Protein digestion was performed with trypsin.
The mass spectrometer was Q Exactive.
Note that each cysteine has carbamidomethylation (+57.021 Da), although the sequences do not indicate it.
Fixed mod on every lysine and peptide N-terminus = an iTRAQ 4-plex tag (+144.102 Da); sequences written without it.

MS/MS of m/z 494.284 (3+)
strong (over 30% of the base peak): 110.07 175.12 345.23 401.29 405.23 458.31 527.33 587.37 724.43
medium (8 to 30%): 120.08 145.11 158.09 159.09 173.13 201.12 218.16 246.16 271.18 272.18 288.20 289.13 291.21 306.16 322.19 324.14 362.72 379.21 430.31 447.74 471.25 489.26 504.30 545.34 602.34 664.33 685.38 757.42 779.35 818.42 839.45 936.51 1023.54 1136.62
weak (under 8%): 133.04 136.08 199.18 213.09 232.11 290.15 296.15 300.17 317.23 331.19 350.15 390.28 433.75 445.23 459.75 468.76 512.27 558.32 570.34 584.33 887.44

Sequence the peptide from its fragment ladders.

The 3+ precursor ion, m/z 494.284, has neutral mass 1479.830 Da.

The y ladder begins at 19.018 (water plus a proton) and is read from the C-terminus:
y1 175.12: +156.10 = R
y2 288.20: +113.08 = L/I
y3 401.29: +113.09 = L/I
y4 587.37: +186.08 = W
y5 724.43: +137.06 = H
y6 839.45: +115.02 = D
y7 936.51: +97.06 = P
y8 1023.54: +87.03 = S
y9 1136.62: +113.08 = L/I
Final y -> MH+: 344.22 = possibly L/I + S, or T + V, after taking off the terminal +144.10

Series: b; read from: N-terminus; start: a proton (1.007):
b1 246.16: +245.15 = T with the terminal +144.10
b2 345.23: +99.07 = V
b3 458.31: +113.08 = L/I
b4 545.34: +87.03 = S
b6 757.42: +212.08 = possibly D + P

TVLSPDHWILR matches; calculated mass 1479.832 Da. Telling L from I takes more than these masses.

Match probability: 0.99
Assignments:
175.12: y(1)
288.20: y(2)
401.29: y(3)
587.37: y(4)
724.43: y(5)
362.72: y(5) 2+
839.45: y(6)
936.51: y(7)
468.76: y(7) 2+
1023.54: y(8)
512.27: y(8) 2+
1136.62: y(9)
246.16: b(1)
345.23: b(2)
458.31: b(3)
545.34: b(4)
757.42: b(6)
447.74: b(7) 2+
158.09: y(1)-NH3
271.18: y(2)-NH3
570.34: y(4)-NH3
459.75: y(7)-H2O 2+
527.33: b(4)-H2O
218.16: a(1)
317.23: a(2)
430.31: a(3)
173.13: internal LS-CO
201.12: internal LS
213.09: internal PD
272.18: internal WI-CO
296.15: internal HW-CO
300.17: internal WI
324.14: internal HW
350.15: internal PDH
110.07: immonium H
159.09: immonium W
145.11: cleaved tag